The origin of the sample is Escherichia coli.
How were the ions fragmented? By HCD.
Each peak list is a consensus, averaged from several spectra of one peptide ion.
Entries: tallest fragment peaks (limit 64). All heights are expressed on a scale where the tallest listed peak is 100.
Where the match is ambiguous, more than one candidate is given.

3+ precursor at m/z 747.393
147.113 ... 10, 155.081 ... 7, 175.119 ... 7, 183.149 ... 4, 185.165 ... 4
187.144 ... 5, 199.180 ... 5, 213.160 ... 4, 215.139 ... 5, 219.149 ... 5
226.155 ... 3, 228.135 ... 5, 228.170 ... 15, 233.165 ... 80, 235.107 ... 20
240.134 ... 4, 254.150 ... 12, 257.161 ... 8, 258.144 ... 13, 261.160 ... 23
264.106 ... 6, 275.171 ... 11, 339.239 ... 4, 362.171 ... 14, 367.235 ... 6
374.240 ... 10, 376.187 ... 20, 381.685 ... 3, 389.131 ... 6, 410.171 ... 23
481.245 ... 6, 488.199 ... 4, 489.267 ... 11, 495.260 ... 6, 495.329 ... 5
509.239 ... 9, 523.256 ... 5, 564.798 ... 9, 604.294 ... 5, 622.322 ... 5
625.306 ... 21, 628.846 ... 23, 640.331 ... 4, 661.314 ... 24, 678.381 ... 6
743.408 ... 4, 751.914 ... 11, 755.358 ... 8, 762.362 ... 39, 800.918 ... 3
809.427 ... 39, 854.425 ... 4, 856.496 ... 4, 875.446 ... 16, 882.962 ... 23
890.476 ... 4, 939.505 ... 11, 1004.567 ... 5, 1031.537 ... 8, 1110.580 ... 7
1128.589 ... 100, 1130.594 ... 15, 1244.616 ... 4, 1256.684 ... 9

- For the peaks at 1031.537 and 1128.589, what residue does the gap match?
  The residue matching the gap of 97.052 is proline (P), residue mass 97.053.

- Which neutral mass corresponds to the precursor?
  Computed: 2239.157 Da. Method: (m/z − 1.00728) × 3.

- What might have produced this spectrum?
  M(ox)SKIFDFVKPGVITGDDVQK
Confidence: confident, 99%

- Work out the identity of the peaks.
  147.113 = y1, 275.171 = y2, 374.240 = y3, 489.267 = y4, 604.294 = y5, 661.314 = y6, 762.362 = y7, 381.685 = y7(2+), 875.446 = y8, 1031.537 = y10, 1128.589 = y11, 564.798 = y11(2+), 1256.684 = y12, 628.846 = y12(2+), 678.381 = y13(2+), 751.914 = y14(2+), 809.427 = y15(2+), 882.962 = y16(2+), 939.505 = y17(2+), 257.161 = y2-18, 258.144 = y2-17, 1110.580 = y11-18, 800.918 = y15-17(2+), 155.081 = internal PG, 185.165 = internal VI-28, 187.144 = internal IT-28, 213.160 = internal VI, 215.139 = internal IT, 226.155 = internal KP, 228.135 = internal VQ, 228.170 = internal VK, 233.165 = internal IF-28, 254.150 = internal PGV, 261.160 = internal IF, 362.171 = internal DFV, 367.235 = internal PGVI, 376.187 = internal IFD, 389.131 = internal TGDD, 410.171 = internal FDF, 509.239 = internal FDFV, 523.256 = internal IFDF